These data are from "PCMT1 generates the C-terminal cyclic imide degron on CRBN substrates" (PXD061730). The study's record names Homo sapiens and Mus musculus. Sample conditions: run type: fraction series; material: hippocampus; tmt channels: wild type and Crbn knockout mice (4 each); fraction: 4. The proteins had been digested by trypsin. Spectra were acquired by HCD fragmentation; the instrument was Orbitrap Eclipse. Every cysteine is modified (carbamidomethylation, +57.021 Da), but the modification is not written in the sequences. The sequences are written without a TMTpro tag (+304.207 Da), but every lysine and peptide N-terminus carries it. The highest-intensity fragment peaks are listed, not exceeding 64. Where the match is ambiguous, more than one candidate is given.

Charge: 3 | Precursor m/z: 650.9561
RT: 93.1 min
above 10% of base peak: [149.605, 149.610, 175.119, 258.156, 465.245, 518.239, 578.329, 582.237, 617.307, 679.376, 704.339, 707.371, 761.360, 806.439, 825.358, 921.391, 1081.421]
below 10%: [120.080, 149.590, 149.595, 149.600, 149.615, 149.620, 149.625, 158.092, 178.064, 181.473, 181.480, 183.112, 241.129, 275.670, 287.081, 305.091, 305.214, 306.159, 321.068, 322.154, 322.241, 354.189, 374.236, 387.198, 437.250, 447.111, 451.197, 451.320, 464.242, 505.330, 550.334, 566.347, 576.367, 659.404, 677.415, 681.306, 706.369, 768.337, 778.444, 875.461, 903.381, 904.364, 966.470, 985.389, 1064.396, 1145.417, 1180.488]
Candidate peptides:
  CIEVCCGSVMEM[Oxidation]R - medium
  CIEVCCGSVM[Oxidation]EMR - very low
Localization is not certain.
Species: Mus musculus
Neutral mass: 1949.846 Da
Ion assignments under the best match: y1-NH3 at 158.09; y1 at 175.12; y2-CH4SO at 258.16; int CGS-H2O at 287.08; int CGS at 305.09; intact tag at 305.21; int CC at 321.07; y2 at 322.15; y3-CH4SO at 387.20; a1 at 437.25; y3 at 451.20; b1 at 465.25; y4-CH4SO at 518.24; a2 at 550.33; b2 at 578.33; y4 at 582.24; y5-CH4SO at 617.31; a3 at 679.38; y5 at 681.31; y6-CH4SO at 704.34; b3 at 707.37; y7-CH4SO at 761.36; y6 at 768.34; a4 at 778.44; b4 at 806.44; y7 at 825.36; y8-CH4SO at 921.39; b5 at 966.47; y8 at 985.39; y9-CH4SO at 1081.42; y9 at 1145.42; y10-CH4SO at 1180.49